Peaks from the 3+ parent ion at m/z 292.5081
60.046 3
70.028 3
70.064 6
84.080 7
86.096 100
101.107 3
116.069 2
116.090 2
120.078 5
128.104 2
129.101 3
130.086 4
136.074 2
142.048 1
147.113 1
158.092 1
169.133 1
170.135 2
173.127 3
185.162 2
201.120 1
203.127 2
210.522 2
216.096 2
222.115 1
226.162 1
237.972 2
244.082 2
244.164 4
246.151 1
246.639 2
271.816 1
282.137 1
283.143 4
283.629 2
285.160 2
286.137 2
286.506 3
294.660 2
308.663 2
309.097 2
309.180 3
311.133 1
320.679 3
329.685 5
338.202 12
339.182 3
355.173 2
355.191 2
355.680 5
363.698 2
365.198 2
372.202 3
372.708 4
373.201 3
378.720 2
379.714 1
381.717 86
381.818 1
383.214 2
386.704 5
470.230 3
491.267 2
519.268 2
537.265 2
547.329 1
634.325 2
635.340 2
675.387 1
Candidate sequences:
1. LSQRFPK (90%)
Theoretical neutral mass: 874.5025 Da | Intensity explained: 72% | Cleavages seen: 5 of 6 | Organism: Homo sapiens | Measured neutral mass: 874.502 Da | Stretches of unproven order: R4-F5
Fragment matches: 70.064 (imm. P), 84.080 (imm. K-17), 86.096 (imm. L/I), 101.107 (imm. K), 120.078 (imm. F), 129.101 (y1-18), 130.086 (y1-17), 147.113 (y1), 173.127 (a2), 201.120 (b2), 216.096 (internal SQ), 244.164 (y2), 286.506 (prec-18^3), 329.685 (y5-17^2), 338.202 (y5^2), 372.708 (y6-18^2), 373.201 (y6-17^2), 381.717 (y6^2), 519.268 (internal SQRF), 547.329 (y4), 675.387 (y5)

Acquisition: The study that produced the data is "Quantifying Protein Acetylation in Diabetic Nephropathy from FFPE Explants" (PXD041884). The sample originates from Homo sapiens. FFPE curls deparaffinized with heptane, proteins extracted with Qproteome FFPE kit plus sonication, urea tryptic digestion, Sep-Pak cleanup, acetyl-Lys immunoprecipitation; reversed-phase LC on Agilent 6550 Q-TOF, positive mode, data-dependent CID MS/MS for library, MS-only for quantitation. Sample details: material: kidney explant tissue (formalin-fixed paraffin-embedded); clinical group: diabetic kidney disease. Enzyme: trypsin. Instrument = 6550 iFunnel Q-TOF LC/MS; fragmentation = CID.